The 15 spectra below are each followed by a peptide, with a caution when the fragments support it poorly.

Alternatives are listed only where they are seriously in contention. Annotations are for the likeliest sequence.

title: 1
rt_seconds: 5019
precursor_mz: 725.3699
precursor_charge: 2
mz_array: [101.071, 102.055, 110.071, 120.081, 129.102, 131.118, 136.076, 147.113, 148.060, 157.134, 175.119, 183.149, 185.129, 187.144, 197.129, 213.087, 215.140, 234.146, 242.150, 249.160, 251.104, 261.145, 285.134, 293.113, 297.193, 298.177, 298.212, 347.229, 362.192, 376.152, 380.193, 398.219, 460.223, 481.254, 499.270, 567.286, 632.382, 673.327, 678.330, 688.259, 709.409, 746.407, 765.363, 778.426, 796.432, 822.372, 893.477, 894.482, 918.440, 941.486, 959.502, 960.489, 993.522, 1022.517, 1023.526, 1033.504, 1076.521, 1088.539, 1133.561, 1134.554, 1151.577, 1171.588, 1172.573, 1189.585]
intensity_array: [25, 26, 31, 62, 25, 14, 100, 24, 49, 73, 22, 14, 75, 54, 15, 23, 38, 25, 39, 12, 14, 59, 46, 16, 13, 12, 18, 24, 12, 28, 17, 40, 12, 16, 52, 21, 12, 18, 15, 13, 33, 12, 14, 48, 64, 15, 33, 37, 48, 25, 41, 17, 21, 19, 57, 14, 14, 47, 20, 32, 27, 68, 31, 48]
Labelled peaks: 102.055 Imm-E, 110.071 Imm-H, 120.081 Imm-F, 136.076 Imm-Y, 148.060 y1, 187.144 LT-CO internal, 197.129 LT-H2O internal, 215.140 LT internal, 251.104 SY internal, 261.145 y2, 285.134 b2, 293.113 YE internal, 298.177 PLS internal, 362.192 y3, 398.219 b3, 481.254 b4-H2O, 499.270 b4, 709.409 b6, 778.426 b7-H2O, 796.432 b7, 941.486 b8-H2O, 959.502 b8, 1088.539 b9, 1171.588 b10-H2O, 1189.585 b10
Best candidate: FHLTPLSYETLE (prob. 99%)
Matched intensity: 51%; Species: Homo sapiens

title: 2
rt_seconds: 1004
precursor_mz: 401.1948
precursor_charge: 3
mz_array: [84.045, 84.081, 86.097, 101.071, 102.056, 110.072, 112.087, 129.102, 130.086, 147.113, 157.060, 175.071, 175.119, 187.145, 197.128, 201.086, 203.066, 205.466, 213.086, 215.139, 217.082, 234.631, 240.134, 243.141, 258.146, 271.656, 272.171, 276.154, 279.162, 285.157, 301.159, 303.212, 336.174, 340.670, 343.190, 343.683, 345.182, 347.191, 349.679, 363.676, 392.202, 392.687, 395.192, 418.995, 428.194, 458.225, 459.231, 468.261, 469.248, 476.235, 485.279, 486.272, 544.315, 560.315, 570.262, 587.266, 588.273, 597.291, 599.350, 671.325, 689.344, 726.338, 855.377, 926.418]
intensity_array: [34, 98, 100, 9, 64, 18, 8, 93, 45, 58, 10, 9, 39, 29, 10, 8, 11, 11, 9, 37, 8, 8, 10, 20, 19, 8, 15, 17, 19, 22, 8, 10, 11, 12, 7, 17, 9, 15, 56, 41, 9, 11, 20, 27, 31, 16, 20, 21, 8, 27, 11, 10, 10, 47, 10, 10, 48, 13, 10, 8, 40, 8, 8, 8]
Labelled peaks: 84.045 Imm-E-H2O, 84.081 Imm-K-NH3, 102.056 Imm-E, 129.102 y1-H2O, 130.086 y1-NH3, 147.113 y1, 243.141 b2, 258.146 y2-H2O, 276.154 y2, 347.191 y3, 363.676 b7++, 395.192 p-H2O+++, 428.194 b8++, 458.225 y4-H2O, 476.235 y4, 726.338 b7, 855.377 b8, 926.418 b9
Best candidate: NKQ(-nh3)VSDAEAEK (prob. 45%); else N(-nh3)KQVSDAEAEK (prob. 10%)
Localization is not certain.

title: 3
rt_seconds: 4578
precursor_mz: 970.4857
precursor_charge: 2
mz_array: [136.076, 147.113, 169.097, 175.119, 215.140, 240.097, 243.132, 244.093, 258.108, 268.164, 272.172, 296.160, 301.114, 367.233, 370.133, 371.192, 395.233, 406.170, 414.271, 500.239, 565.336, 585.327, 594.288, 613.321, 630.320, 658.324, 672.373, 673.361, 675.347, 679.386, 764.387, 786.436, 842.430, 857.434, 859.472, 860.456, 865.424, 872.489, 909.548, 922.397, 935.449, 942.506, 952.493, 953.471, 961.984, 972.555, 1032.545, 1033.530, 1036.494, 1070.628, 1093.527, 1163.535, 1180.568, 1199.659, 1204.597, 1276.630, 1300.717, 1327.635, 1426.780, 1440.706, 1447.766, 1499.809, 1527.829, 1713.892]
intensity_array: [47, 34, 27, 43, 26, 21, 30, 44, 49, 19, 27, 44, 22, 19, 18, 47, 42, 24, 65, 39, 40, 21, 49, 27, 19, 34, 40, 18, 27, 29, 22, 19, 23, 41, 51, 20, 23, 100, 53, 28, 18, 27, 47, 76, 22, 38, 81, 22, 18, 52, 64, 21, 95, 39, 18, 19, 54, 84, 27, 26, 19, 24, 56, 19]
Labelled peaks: 147.113 y1, 215.140 a2, 243.132 b2, 371.192 b3, 500.239 b4, 585.327 a5, 594.288 y4, 613.321 b5, 764.387 y6, 1036.494 y9, 1093.527 y10, 1163.535 y11-NH3, 1180.568 y11, 1327.635 y12, 1440.706 y13
Best candidate: LEQELFSGGNTGINFE(cam)K (prob. 40%)

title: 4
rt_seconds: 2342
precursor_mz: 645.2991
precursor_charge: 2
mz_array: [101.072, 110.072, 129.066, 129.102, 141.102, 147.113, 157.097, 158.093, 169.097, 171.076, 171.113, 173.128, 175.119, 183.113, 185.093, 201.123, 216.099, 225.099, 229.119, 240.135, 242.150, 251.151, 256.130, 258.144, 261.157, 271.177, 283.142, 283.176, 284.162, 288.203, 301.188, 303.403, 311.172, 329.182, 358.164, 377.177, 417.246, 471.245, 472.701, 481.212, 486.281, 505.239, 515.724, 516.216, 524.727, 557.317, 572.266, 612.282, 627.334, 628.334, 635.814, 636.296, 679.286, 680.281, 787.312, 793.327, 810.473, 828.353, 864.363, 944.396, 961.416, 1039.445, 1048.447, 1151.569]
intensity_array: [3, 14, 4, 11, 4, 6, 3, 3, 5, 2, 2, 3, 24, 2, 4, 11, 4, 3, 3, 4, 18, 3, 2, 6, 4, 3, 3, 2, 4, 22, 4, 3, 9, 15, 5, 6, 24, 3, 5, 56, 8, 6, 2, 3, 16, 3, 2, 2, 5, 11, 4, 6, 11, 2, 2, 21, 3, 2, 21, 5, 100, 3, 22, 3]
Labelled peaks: 101.072 a2, 129.066 b2, 141.102 PA-CO internal, 157.097 SP-CO internal, 158.093 y1-NH3, 169.097 PA internal, 171.113 GL internal, 173.128 LS-CO internal, 175.119 y1, 183.113 LS-H2O internal, 185.093 SP internal, 201.123 LS internal, 216.099 QS internal, 240.135 GLS-H2O internal, 242.150 b3, 256.130 SPA internal, 258.144 GLS internal, 283.142 PAN internal, 301.188 a4, 311.172 b4-H2O, 329.182 b4, 377.177 y3, 472.701 y8-NH3++, 481.212 y8++, 505.239 y4, 515.724 y9-H2O++, 516.216 y9-NH3++, 524.727 y9++, 572.266 y10-H2O++, 636.296 p-H2O++, 679.286 y5, 793.327 y6, 864.363 y7, 944.396 y8-NH3, 961.416 y8, 1048.447 y9
Best candidate: AGLSPANC(pam)QSDR (prob. 90%)
Matched intensity: 72%; Species: Homo sapiens

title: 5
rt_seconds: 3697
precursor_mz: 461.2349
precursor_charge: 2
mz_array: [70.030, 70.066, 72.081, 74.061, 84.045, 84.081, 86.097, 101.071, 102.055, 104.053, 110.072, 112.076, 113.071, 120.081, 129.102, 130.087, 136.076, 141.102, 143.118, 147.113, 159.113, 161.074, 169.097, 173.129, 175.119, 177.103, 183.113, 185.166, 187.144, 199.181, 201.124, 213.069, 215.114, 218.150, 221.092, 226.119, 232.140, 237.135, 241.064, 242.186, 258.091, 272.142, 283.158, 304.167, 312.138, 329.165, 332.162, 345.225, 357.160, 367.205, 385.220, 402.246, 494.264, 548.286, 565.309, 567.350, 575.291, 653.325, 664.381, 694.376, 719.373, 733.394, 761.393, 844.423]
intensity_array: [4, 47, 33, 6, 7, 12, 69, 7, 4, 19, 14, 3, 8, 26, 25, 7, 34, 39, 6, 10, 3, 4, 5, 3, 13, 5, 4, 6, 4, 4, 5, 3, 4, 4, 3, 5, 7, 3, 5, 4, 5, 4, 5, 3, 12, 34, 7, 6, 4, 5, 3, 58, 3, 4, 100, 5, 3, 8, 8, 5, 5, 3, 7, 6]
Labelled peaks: 72.081 Imm-V, 86.097 Imm-L/I, 104.053 Imm-M, 136.076 Imm-Y, 141.102 S(-h2o)V-CO internal, 161.074 a2, 169.097 S(-h2o)V internal, 175.119 y1, 215.114 y2-NH3, 221.092 YG internal, 232.140 y2, 258.091 b3, 283.158 y5++, 329.165 a4, 332.162 S(-h2o)VY internal, 345.225 y3, 357.160 b4, 367.205 y7++, 385.220 y4-NH3, 402.246 y4, 548.286 y5-NH3, 565.309 y5, 664.381 y6, 733.394 y7
Best candidate: GMS(-h2o)VYGLGR (prob. 90%)
Matched intensity: 61%; Species: Homo sapiens

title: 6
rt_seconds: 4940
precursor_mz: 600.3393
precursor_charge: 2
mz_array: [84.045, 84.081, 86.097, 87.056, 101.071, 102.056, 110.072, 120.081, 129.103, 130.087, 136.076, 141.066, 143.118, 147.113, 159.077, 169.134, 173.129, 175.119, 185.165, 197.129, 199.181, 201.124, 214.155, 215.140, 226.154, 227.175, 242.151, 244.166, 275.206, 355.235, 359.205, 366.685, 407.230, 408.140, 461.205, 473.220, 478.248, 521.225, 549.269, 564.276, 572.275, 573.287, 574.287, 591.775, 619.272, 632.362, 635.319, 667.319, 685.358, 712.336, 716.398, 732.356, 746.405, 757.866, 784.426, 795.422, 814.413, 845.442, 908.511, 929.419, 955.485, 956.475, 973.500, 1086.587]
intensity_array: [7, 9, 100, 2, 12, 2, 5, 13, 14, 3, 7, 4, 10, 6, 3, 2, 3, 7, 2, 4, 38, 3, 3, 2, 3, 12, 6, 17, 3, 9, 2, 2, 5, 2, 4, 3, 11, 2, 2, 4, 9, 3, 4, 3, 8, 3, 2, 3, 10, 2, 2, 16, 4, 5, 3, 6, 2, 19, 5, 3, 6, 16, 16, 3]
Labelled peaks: 84.045 Imm-Q-NH3, 84.081 Imm-K-NH3, 86.097 Imm-L/I, 101.071 Imm-Q, 129.103 y1-H2O, 130.087 y1-NH3, 136.076 Imm-Y, 147.113 y1, 199.181 a2, 214.155 IQ-CO internal, 226.154 y2-H2O, 227.175 b2, 242.151 IQ internal, 244.166 y2, 355.235 b3, 366.685 y6++, 407.230 y3, 478.248 y8-H2O++, 619.272 y5, 732.356 y6, 845.442 y7, 955.485 y8-H2O, 956.475 y8-NH3, 973.500 y8, 1086.587 y9
Best candidate: IIQLLD(-h2o)DYPK (prob. 45%); else IIQLLDD(-h2o)YPK (prob. 45%)
Localization is not certain.

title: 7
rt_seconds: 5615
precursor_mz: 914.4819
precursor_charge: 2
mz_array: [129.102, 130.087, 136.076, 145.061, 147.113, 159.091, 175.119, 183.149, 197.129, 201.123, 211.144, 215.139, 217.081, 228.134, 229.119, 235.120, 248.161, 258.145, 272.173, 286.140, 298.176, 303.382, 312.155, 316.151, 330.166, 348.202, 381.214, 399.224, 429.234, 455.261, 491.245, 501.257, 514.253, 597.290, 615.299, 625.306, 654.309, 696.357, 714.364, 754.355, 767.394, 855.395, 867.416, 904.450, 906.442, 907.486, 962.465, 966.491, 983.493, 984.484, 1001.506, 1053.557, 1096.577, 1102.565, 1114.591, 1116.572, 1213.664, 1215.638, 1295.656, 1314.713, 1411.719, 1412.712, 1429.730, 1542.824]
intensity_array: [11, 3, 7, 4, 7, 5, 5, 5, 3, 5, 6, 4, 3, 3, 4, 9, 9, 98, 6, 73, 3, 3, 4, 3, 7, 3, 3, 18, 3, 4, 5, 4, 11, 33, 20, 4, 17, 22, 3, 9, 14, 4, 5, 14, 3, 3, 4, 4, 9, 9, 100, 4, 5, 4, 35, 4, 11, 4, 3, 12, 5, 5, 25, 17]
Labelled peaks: 129.102 y1-H2O, 130.087 y1-NH3, 136.076 Imm-Y, 145.061 a1, 147.113 y1, 183.149 LP-CO internal, 201.123 TV internal, 211.144 LP internal, 217.081 DT internal, 229.119 LD internal, 235.120 PH internal, 248.161 y2, 258.145 a2, 286.140 b2, 312.155 LDT-H2O internal, 316.151 DTV internal, 330.166 LDT internal, 348.202 LPH internal, 381.214 b3-H2O, 399.224 b3, 429.234 LDTV internal, 491.245 y4, 501.257 y8++, 514.253 b4, 597.290 b5-H2O, 615.299 b5, 625.306 PHLYN internal, 654.309 y5, 696.357 b6-H2O, 714.364 b6, 754.355 PHLYNE internal, 767.394 y6, 904.450 y7, 983.493 y8-H2O, 984.484 y8-NH3, 1001.506 y8, 1096.577 y9-H2O, 1114.591 y9, 1213.664 y10, 1314.713 y11, 1411.719 y12-H2O, 1412.712 y12-NH3, 1429.730 y12, 1542.824 y13
Best candidate: (cam)-DLLDTVLPHLYNETK (prob. 70%)

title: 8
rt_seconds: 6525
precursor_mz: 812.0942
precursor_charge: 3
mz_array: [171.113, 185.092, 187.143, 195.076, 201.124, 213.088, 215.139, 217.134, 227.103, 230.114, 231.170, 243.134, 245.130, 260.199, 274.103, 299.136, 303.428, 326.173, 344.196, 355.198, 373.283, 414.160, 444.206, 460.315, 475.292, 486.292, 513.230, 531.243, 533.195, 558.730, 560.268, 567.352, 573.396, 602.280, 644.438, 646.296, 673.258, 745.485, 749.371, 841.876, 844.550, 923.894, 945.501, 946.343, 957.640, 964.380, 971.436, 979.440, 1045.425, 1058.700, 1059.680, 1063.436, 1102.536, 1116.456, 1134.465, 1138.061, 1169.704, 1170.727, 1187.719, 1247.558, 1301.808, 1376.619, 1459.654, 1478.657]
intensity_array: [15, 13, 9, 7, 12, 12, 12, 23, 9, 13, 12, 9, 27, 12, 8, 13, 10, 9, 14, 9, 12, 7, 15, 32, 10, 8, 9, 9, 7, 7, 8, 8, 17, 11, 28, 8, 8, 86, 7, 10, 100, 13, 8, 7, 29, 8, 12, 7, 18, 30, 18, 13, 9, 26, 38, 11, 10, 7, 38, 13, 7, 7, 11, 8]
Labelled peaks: 171.113 b2, 187.143 y3++, 201.124 VT internal, 215.139 TL internal, 230.114 ASA internal, 243.134 IE internal, 260.199 y2, 274.103 SDA internal, 373.283 y3, 444.206 b5, 460.315 y4, 513.230 b6-H2O, 531.243 b6, 573.396 y5, 602.280 b7, 644.438 y6, 745.485 y7, 844.550 y8, 957.640 y9, 1045.425 b12-H2O, 1058.700 y10, 1063.436 b12, 1116.456 b13-H2O, 1134.465 b13, 1169.704 y11-H2O, 1187.719 y11, 1247.558 b14, 1376.619 b15, 1459.654 b16-H2O
Best candidate: AVSDASAGD(-h2o)YGSAIETLVTAISLIK (prob. 60%); else AVSDASAGDYGS(-h2o)AIETLVTAISLIK (prob. 25%)
Localization is not certain.
Species: Homo sapiens

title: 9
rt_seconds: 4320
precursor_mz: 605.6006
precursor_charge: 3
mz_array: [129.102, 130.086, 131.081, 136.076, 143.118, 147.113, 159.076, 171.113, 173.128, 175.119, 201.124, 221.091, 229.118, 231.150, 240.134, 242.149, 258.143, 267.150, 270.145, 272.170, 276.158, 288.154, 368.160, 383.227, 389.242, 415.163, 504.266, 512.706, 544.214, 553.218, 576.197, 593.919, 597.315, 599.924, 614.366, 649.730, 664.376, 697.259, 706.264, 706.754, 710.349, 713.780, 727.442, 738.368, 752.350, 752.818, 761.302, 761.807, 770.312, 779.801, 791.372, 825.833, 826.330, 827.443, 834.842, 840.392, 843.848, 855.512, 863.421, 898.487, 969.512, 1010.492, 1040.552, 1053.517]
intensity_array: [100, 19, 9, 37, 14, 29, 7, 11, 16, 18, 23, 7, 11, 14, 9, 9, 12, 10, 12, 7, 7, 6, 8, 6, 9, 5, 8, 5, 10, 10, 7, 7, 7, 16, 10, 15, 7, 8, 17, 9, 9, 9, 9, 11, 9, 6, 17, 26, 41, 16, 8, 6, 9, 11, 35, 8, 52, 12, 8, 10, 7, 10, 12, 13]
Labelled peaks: 129.102 y1-H2O, 130.086 y1-NH3, 131.081 SA-CO internal, 136.076 Imm-Y, 147.113 y1, 159.076 SA internal, 201.124 DL-CO internal, 221.091 GY internal, 229.118 DL internal, 258.143 y2-H2O, 276.158 y2, 368.160 FGY internal, 389.242 y3, 504.266 y4, 512.706 b8++, 544.214 y9-H2O++, 553.218 y9++, 599.924 p-NH3+++, 710.349 b6, 713.780 b12++, 761.302 b13-H2O++, 761.807 b13-NH3++, 770.312 b13++, 791.372 y7, 825.833 b14-H2O++, 826.330 b14-NH3++, 834.842 b14++, 840.392 b7-NH3, 843.848 y14++
Best candidate: KFGYVDFESAEDLEK and a calcium ion in place of two protons (+37.947 Da), position not fixed by the fragments (prob. 90%)
Species: Homo sapiens

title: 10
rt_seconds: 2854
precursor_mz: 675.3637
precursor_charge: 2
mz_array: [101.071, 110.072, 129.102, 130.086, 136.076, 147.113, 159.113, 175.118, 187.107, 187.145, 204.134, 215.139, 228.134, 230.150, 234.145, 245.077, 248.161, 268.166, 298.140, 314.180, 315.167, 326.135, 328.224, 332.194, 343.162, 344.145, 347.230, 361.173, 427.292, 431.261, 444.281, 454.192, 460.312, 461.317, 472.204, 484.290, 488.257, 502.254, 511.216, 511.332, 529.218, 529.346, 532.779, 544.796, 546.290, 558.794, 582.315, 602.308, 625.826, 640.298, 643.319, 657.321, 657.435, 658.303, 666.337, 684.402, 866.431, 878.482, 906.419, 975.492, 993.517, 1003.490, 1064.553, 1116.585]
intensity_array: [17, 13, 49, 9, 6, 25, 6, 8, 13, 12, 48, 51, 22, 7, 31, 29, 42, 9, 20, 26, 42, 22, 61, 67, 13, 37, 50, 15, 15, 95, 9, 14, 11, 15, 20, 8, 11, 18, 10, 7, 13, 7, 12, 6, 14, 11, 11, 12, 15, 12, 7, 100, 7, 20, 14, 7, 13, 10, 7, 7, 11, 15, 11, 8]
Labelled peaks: 110.072 Imm-H, 129.102 y1-H2O, 130.086 y1-NH3, 147.113 y1, 159.113 a2, 187.107 b2, 234.145 y2, 268.166 b3-H2O, 347.230 y3, 484.290 y4, 488.257 y8-H2O++, 502.254 b9++, 532.779 y9++, 558.794 b10++, 582.315 y10++, 602.308 b11++, 625.826 y11++, 684.402 y6, 866.431 b8, 878.482 y7, 975.492 y8-H2O, 993.517 y8, 1003.490 b9, 1064.553 y9, 1116.585 b10
Best candidate: VSVADH(cam)SLHLSK (prob. 75%)

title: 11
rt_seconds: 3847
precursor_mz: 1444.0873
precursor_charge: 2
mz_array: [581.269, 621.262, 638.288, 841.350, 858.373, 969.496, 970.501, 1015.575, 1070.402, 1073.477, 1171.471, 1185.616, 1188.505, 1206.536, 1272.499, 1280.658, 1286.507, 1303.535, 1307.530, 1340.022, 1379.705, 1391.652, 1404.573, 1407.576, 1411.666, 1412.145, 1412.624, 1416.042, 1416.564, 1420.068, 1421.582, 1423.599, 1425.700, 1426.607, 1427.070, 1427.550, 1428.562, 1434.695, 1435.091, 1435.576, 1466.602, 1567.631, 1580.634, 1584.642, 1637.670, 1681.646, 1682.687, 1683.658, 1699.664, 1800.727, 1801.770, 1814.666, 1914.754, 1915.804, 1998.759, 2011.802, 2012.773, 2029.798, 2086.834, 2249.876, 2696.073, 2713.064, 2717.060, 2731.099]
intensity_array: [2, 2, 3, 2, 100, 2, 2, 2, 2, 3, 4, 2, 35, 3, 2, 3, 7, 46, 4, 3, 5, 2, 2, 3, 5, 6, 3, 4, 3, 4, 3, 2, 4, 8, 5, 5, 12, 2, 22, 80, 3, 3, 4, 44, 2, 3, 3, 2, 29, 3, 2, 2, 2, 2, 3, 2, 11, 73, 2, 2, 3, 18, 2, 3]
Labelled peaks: 581.269 y5, 621.262 y6-NH3, 638.288 y6, 841.350 y8-NH3, 858.373 y8, 1070.402 y10-NH3, 1073.477 b11, 1171.471 b12-NH3, 1188.505 b12, 1286.507 b13-NH3, 1303.535 b13, 1307.530 y12, 1404.573 y13-NH3, 1421.582 y13, 1435.091 p-H2O++, 1435.576 p-NH3++, 1466.602 b14, 1567.631 y14-NH3, 1580.634 b15, 1584.642 y14, 1637.670 b16, 1681.646 y15-H2O, 1699.664 y15, 1800.727 b17, 1814.666 y16, 1914.754 b18, 2011.802 b19-H2O, 2012.773 b19-NH3, 2029.798 b19, 2086.834 b20, 2249.876 b21, 2696.073 b26-NH3, 2713.064 b26, 2717.060 y26
Best candidate: R(me)GAYGGGYGGYDDYNGYNDGYGFGSDR (prob. 80%)

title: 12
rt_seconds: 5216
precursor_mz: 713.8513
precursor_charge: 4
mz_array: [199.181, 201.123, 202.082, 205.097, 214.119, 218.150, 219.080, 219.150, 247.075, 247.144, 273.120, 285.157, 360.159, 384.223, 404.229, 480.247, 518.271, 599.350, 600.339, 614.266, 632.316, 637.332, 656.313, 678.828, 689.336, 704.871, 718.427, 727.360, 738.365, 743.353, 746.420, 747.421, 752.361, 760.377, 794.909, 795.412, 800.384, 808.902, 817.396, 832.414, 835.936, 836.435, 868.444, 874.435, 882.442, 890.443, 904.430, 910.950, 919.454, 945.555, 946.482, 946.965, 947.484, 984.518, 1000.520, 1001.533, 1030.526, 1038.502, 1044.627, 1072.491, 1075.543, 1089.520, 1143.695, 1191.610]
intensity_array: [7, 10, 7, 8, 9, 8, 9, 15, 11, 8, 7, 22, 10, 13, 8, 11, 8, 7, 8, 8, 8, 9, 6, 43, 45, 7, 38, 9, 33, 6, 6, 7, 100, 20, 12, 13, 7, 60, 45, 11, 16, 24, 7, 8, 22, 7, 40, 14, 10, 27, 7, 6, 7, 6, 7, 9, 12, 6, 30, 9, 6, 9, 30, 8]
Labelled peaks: 201.123 y2-NH3, 202.082 b2, 205.097 FG internal, 218.150 y2, 273.120 b3, 404.229 y3, 518.271 y4, 614.266 b6, 632.316 y5, 678.828 b12++, 689.336 y6, 727.360 b7, 743.353 y7-NH3, 752.361 b13++, 760.377 y7, 800.384 y8-NH3, 808.902 b14++, 817.396 y8, 874.435 b8, 882.442 b15++, 904.430 y9, 910.950 b16++, 1030.526 b9, 1038.502 b19-NH3++, 1072.491 y11-NH3, 1089.520 y11
Best candidate: (cam)-SGAFGHLFRPDNFIFGQSGAGNNWAK (prob. 65%)

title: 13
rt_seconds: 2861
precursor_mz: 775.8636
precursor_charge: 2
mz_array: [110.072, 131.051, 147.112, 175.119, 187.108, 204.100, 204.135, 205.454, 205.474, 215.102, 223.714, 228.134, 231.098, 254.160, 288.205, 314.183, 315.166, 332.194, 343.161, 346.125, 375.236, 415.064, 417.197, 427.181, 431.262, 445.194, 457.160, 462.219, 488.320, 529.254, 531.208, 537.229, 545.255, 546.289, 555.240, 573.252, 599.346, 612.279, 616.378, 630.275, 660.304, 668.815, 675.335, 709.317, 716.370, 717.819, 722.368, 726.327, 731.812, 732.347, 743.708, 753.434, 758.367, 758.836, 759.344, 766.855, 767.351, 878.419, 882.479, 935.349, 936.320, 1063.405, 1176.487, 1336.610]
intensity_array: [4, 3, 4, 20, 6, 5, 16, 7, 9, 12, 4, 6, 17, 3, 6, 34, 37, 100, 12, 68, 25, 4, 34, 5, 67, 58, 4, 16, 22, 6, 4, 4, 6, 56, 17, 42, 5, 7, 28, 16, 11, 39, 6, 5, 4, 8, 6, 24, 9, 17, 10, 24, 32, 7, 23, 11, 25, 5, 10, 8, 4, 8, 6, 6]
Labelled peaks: 110.072 Imm-H, 175.119 y1, 187.108 a2, 215.102 b2, 288.205 y2, 375.236 y3, 488.320 y4, 599.346 y5-NH3, 616.378 y5, 660.304 y11-NH3++, 668.815 y11++, 717.819 y12-NH3++, 726.327 y12++, 753.434 y6, 766.855 p-H2O++, 767.351 p-NH3++, 882.479 y7, 935.349 b8, 1063.405 b9, 1176.487 b10, 1336.610 y11
Best candidate: VDND(-h2o)ENEHQLSLR (prob. 60%); else VDNDE(-h2o)NEHQLSLR (prob. 25%)
Localization is not certain.
Species: Homo sapiens

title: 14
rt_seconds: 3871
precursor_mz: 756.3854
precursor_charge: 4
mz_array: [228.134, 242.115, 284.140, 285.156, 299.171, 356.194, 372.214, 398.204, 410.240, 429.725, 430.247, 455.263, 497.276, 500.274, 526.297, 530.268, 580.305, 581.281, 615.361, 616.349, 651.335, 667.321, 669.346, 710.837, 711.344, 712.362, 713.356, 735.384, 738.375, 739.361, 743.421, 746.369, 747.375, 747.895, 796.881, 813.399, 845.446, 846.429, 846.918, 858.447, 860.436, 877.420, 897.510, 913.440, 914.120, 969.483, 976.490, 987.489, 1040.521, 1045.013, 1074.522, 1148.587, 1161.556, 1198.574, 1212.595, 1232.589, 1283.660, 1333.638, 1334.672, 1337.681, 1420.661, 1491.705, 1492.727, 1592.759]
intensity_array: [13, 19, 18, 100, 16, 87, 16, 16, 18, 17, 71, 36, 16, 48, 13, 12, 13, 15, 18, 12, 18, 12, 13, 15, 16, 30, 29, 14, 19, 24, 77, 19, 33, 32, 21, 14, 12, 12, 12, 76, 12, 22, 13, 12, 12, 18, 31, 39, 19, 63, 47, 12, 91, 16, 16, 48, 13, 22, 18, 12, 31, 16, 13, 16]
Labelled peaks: 228.134 VQ internal, 242.115 PGS internal, 284.140 PW internal, 285.156 b3, 299.171 VQA internal, 356.194 b4, 372.214 y7++, 398.204 PGSGV internal, 429.725 y8++, 430.247 y3, 455.263 b5, 497.276 PGSGVV internal, 581.281 y11++, 615.361 y5, 667.321 y13++, 710.837 y14++, 711.344 y14++ M+1, 743.421 y7, 796.881 y16++, 845.446 b18++, 858.447 y8, 969.483 y9-H2O, 987.489 y9, 1045.013 y22++, 1074.522 y10, 1161.556 y11, 1333.638 y13, 1420.661 y14, 1491.705 y15, 1592.759 y16
Best candidate: GVQAVMGYKPGSGVVTASTASSEN(deam)GAGKPWK (prob. 99%)
Matched intensity: 61%; Species: Homo sapiens

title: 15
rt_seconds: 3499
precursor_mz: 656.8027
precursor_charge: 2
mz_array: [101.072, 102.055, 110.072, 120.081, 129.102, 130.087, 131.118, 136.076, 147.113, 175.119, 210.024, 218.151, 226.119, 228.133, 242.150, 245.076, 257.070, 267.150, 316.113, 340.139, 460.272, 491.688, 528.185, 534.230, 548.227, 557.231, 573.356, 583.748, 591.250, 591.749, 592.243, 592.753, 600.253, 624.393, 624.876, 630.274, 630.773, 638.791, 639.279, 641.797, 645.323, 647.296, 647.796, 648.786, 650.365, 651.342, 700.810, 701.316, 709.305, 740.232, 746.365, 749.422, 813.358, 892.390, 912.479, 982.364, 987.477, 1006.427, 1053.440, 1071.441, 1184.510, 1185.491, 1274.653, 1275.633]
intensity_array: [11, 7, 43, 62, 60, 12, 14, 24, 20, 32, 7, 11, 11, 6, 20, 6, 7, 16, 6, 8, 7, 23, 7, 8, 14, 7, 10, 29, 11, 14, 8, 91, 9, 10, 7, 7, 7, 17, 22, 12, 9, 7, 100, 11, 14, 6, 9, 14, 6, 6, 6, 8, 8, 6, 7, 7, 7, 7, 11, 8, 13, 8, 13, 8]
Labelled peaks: 102.055 Imm-E, 129.102 y1-H2O, 130.087 y1-NH3, 147.113 y1, 218.151 y2, 242.150 b2, 460.272 y4, 573.356 y5, 591.250 y10-H2O++, 591.749 y10-NH3++, 600.253 y10++, 647.796 p-H2O++, 709.305 y6-NH3, 740.232 b6, 813.358 y7, 982.364 b8, 1053.440 y9-H2O, 1071.441 y9
Best candidate: LQEESDLELAK with a calcium ion in place of two protons (+37.947 Da) (unlocalised) (prob. 90%)
Species: Homo sapiens

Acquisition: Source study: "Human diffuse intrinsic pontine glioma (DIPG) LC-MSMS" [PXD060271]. Material from Homo sapiens was analysed. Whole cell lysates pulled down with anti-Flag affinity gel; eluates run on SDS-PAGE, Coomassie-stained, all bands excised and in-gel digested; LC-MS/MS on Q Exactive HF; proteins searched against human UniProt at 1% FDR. Recorded for this sample: material: cells; extract: anti-Flag immunoprecipitation. Peptides were produced with trypsin as the protease. Fragmentation: HCD; instrument: Q Exactive HF.